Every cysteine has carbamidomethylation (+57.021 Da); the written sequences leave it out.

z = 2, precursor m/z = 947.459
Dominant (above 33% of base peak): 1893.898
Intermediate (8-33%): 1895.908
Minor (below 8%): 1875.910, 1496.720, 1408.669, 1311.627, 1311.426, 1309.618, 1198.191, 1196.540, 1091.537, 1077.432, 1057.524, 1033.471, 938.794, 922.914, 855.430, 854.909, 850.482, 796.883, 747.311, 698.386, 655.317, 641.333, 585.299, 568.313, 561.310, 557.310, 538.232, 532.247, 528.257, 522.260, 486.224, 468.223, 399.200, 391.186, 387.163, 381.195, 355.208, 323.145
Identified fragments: y3 +ESR 391.186; y4 +H 528.257; y5 +I 641.333; y8 +NDY 1033.471; y9 +Y 1196.540; y10 +I 1309.618; y10++ 655.317; y11 +V 1408.669; y14++ +VNS 854.909; b4 399.200; b5 +S 486.224; b6 +V 585.299; b7 +I 698.386; y13-NH3++ 796.883; b4-H2O 381.195; b5-H2O 468.223; prec 1893.898
Peptide: NAVNSVIYNDYIHESR
Certainty: 0.99
Alternatives: none close
Modifications: none
Elemental formula: C82H124N24O28
Calculated mass: 1892.9017 Da
Share of listed intensity explained: 76%
Bond coverage: 9 of 15
Source protein: TonB-dependent receptor, plug (Fjoh_0252, A5FND7)
Protein positions: 401-416
Organism: Flavobacterium johnsoniae
Measured neutral mass: 1892.903 Da
Stretches of unproven order: N1-A2, V3-N4, N9-Y11, E14-R16

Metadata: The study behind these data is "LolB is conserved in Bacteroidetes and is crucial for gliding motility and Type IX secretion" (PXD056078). Origin (species): Flavobacterium johnsoniae. Protease for the digest: trypsin. Data were collected on timsTOF Pro.